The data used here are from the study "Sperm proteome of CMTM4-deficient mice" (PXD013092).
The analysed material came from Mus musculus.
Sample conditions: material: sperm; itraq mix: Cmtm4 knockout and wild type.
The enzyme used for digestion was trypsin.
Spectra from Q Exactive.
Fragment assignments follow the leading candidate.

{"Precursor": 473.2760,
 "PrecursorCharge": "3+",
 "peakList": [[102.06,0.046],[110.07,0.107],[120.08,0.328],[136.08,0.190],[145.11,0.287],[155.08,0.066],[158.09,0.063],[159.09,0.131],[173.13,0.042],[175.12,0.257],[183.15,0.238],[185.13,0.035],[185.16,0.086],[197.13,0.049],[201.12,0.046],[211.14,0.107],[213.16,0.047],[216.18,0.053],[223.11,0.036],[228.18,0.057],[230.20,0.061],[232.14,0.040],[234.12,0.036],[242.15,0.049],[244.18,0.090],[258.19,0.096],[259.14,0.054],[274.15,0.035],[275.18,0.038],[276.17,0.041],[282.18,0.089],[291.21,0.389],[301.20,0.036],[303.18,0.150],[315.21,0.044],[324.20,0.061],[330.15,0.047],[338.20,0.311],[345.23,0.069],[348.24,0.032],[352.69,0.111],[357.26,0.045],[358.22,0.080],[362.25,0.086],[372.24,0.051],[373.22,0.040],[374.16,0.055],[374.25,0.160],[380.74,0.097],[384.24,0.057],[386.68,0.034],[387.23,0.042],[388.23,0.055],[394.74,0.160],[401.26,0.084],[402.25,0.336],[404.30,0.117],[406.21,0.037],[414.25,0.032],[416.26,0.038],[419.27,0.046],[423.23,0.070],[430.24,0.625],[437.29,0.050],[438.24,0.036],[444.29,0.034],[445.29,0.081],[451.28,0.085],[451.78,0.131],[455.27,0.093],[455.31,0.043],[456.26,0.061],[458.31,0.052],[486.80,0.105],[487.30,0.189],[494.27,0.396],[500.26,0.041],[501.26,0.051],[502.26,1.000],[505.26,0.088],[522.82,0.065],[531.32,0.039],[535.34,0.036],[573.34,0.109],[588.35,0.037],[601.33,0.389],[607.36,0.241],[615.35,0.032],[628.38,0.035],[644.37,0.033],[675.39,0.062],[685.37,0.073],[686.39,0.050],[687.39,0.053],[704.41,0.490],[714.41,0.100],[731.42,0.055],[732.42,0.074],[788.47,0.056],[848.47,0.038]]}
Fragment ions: y1 at 175.12 | y2 at 276.17 | y3 at 423.23 | y4 at 494.27 | y5 at 607.36 | y6 at 704.41 | b1 at 258.19 | b2 at 387.23 | b3 at 502.26 | b4 at 601.33 | b5 at 714.41 | y1-NH3 at 158.09 | y2-NH3 at 259.14 | y3-NH3 at 406.21 | y6-NH3 at 687.39 | a1 at 230.20 | a4 at 573.34 | int(PLA) at 282.18 | imm(E) at 102.06 | imm(F) at 120.08 | whole tag at 145.11
Assignment: [iTRAQ4plex]-LEDVLPLAFTR
Estimated confidence: very strong
Monoisotopic mass: 1416.8099 Da | Cleavages seen: 10 of 10 | Protein: Heterochromatin protein 1-binding protein 3 (Hp1bp3, Q3TEA8) | Neutral mass: 1416.806 Da | Residues whose order the peaks leave open: none